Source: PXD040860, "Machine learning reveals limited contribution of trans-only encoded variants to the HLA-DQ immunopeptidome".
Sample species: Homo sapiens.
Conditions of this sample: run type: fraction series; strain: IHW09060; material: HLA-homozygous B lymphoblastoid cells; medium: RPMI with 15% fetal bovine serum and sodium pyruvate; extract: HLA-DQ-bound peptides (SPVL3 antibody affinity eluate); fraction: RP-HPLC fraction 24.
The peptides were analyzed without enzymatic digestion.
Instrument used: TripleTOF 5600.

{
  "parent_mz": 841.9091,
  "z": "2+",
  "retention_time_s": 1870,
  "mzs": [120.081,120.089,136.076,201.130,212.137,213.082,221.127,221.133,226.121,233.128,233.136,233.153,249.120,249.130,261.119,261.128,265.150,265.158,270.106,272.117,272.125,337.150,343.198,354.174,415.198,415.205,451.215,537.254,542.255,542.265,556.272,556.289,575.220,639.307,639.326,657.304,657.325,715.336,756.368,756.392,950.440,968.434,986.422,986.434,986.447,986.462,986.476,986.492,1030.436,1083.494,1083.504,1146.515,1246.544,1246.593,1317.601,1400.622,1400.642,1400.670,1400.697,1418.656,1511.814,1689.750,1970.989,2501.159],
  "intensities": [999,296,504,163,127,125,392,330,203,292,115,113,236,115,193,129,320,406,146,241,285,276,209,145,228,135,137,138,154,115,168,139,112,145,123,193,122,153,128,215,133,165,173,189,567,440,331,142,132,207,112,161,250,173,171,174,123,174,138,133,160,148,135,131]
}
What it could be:
* VGDVGQTVDDPYATFV, probability 0.99
Mods: none | Molecular formula: C75H111N17O27 | Calculated mass: 1681.7835 Da | Intensity explained: 33% | Protein match: Cofilin-1 (CFL1, P23528) | Protein's organism: Homo sapiens | Measured neutral mass: 1681.804 Da | Order not shown by the fragments: V1-D3, V4-Q6, F15-V16
Peak identities:
immonium F 120.081
immonium Y 136.076
y2 265.158
b3 272.125
b6 556.272
b7-H2O 639.307
b7 657.325
b8 756.392
b10-H2O 968.434
b10 986.447
b11 1083.494
b12 1246.544
b13 1317.601
b14-H2O 1400.642
b14 1418.656